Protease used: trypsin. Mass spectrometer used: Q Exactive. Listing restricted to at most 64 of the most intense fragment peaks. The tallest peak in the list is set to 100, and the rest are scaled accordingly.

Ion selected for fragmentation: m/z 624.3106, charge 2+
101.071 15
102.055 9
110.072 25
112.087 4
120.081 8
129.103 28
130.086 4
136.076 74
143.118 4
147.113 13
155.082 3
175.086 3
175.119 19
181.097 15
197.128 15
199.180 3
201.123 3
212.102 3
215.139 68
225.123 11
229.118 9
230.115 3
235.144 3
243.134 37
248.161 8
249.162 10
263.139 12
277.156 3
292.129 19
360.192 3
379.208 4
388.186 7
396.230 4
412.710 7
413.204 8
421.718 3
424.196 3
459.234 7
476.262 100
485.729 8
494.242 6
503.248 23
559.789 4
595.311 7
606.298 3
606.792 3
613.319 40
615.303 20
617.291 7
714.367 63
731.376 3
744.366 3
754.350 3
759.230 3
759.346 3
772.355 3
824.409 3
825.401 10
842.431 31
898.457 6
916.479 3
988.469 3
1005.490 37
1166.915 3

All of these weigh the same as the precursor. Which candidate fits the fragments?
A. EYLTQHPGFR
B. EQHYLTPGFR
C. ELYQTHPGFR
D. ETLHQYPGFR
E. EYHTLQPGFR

C

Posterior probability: 0.99
Identified fragments:
175.119 y1
379.208 y3
476.262 y4
613.319 y5
714.367 y6
842.431 y7
421.718 y7^2
1005.490 y8
503.248 y8^2
559.789 y9^2
243.134 b2
772.355 b6
459.234 y4-17
824.409 y7-18
825.401 y7-17
412.710 y7-18^2
413.204 y7-17^2
988.469 y8-17
494.242 y8-18^2
225.123 b2-18
388.186 b3-18
617.291 b5-18
754.350 b6-18
102.055 a1
215.139 a2
744.366 a6
615.303 p-18^2
155.082 internal PG
212.102 internal QT-18
230.115 internal QT
277.156 internal LY
292.129 internal YQ
101.071 Imm-Q
110.072 Imm-H
112.087 Imm-R-17
120.081 Imm-F
136.076 Imm-Y